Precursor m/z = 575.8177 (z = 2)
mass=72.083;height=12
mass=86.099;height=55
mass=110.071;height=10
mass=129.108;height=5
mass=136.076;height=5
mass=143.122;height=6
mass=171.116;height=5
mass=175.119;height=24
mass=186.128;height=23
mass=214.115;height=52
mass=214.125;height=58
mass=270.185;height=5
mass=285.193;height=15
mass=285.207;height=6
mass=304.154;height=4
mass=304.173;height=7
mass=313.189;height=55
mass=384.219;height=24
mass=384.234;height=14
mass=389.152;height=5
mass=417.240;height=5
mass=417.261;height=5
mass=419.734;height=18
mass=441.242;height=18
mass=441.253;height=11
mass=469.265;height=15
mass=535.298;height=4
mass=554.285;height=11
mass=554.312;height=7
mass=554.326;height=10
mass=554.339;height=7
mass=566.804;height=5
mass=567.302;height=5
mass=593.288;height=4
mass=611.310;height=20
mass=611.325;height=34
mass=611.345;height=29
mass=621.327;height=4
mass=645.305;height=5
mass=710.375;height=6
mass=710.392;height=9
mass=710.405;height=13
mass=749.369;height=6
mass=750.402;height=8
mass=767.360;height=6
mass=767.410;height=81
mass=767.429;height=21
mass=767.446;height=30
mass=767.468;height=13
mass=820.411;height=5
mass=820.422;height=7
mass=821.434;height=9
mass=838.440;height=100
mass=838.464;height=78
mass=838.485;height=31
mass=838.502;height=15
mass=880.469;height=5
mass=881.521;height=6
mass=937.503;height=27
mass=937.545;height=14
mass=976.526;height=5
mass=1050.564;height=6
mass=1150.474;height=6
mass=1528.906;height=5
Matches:
1) [Carbamyl]-GLVAGVGHIER	high, 85%
Monoisotopic mass: 1149.6255 Da; Share of listed intensity explained: 51%
Matched peaks:
y7 767.410
y8 838.464
b3 313.189
L/I immonium 86.099
b2 214.115
y5 611.325
y9 937.503
b4 384.219
y1 175.119
y8(2+) 419.734
b5 441.242
a3 285.193
y9(2+) 469.265
V immonium 72.083
H immonium 110.071
y6 710.392
y8-NH3 821.434
y7-NH3 750.402
y4 554.312
y3 417.240
p-NH3(2+) 567.302
b10 976.526
p-H2O(2+) 566.804

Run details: Material from Streptomyces globisporus was analysed. Conditions of this sample: material: mycelium; setting: rhizosphere isolate of wild medicinal plants; medium: ISP-4 broth; time: 3 days growth; extract: intracellular proteins, tryptic digest. The peptides result from digestion with trypsin. Instrument for these spectra: TripleTOF 5600.